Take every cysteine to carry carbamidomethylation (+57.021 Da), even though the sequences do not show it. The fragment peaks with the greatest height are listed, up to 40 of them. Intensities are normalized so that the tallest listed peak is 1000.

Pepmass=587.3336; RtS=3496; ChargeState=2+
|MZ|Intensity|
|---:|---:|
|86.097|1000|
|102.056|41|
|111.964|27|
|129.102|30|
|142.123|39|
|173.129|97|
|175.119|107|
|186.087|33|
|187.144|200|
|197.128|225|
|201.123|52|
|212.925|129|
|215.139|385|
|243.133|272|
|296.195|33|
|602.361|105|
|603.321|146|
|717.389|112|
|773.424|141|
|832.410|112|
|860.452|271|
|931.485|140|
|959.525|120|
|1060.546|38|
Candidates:
- ITVSGLGQVGSR [probable]
Formula: C49H88N16O17
Calculated mass: 1172.6513 Da
Bond coverage: 5 of 11
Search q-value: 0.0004
Precursor neutral mass: 1172.653 Da
Ion assignments: 86.097 -> imm. L/I, 173.129 -> internal TV-CO, 175.119 -> y1, 186.087 -> internal GQ, 187.144 -> a2, 197.128 -> b2-H2O, 201.123 -> internal TV, 215.139 -> b2, 296.195 -> b3-H2O, 603.321 -> y6, 773.424 -> y8, 860.452 -> y9, 959.525 -> y10
Likely also present: IEVDDSVQLR, charge 2, m/z 587.31; its peaks: 243.133 -> b2, 602.361 -> y5, 717.389 -> y6, 832.410 -> y7, 931.485 -> y8

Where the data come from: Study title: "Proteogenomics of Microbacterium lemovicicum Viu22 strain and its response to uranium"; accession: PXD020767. In terms of species, the sample is from Microbacterium sp. LEw-1055. Enzymatic digestion was performed using trypsin. Instrument = Q Exactive HF.